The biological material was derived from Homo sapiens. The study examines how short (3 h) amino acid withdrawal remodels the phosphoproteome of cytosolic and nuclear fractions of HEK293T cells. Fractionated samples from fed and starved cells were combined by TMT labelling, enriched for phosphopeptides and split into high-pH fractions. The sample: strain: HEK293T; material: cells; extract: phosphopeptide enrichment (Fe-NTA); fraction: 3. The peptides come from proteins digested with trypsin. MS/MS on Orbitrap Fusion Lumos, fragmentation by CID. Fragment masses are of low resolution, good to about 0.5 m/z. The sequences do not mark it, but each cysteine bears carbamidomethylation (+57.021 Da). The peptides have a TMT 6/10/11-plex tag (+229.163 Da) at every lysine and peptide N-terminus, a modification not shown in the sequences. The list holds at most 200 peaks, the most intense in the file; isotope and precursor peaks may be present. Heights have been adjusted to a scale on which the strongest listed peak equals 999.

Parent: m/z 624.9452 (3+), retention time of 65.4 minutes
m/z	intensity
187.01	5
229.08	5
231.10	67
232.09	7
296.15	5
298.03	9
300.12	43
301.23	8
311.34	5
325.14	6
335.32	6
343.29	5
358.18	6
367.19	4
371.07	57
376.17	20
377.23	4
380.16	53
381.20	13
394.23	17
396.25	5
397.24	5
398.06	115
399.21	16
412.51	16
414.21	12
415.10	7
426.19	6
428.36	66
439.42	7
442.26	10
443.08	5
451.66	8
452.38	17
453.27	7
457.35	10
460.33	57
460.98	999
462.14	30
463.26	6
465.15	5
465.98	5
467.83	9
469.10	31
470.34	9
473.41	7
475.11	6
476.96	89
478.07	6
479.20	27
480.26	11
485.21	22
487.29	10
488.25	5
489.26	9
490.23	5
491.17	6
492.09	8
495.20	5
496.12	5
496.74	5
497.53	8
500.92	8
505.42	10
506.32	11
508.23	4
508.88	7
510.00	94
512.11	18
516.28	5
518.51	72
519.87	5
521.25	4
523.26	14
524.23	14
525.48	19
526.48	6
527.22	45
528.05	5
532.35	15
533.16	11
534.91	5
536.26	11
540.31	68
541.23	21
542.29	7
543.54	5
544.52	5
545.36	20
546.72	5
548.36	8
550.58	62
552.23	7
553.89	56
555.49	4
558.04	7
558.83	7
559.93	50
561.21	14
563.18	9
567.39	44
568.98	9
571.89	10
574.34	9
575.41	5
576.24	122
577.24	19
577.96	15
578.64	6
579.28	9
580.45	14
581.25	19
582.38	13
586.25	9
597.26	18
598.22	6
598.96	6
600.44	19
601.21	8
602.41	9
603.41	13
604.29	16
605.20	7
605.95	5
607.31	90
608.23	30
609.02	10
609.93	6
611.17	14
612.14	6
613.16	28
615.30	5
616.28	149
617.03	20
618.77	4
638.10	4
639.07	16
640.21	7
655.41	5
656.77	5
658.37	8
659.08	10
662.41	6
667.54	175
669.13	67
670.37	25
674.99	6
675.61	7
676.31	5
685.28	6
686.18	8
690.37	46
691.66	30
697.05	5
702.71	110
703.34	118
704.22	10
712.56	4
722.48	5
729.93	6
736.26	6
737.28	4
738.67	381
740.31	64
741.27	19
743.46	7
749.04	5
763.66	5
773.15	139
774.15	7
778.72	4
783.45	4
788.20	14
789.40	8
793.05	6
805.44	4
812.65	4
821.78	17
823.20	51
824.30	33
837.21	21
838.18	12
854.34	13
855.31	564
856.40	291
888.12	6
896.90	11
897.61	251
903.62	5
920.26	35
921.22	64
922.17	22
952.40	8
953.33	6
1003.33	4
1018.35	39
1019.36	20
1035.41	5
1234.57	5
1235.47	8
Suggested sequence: YFEADPPGQVAAS(ph)PD (prob. 0.99)
Modifications: phosphorylation on S13
Chemical formula: C78[13C]4H119N17[15N]O30P
Calculated mass: 1871.8182 Da
Share of listed intensity explained: 38%
Backbone bonds with an ion: 7 of 14
Organism: Homo sapiens
Cleavage: one end was not made by the enzyme
Residues whose order the peaks leave open: Y1-A4, P7-V10, P14-D15
Matched peaks: y_2 at 231.10; y_3-H3PO4 at 300.12; y_4-H3PO4 at 371.07; y_3-H2O at 380.16; y_3-H2O isotope at 381.20; y_3 at 398.06; y_3 isotope at 399.21; y_4 at 469.10; b_6++ at 476.96; b_10++ at 667.54; b_11++ at 703.34; b_12++ at 738.67; b_4 at 740.31; b_4 isotope at 741.27; b_13-H3PO4++ at 773.15; y_9-H3PO4 at 823.20; b_5 at 855.31; b_5 isotope at 856.40; y_10-H3PO4 at 920.26; y_9 at 921.22; y_9 isotope at 922.17; y_10 at 1018.35; y_10 isotope at 1019.36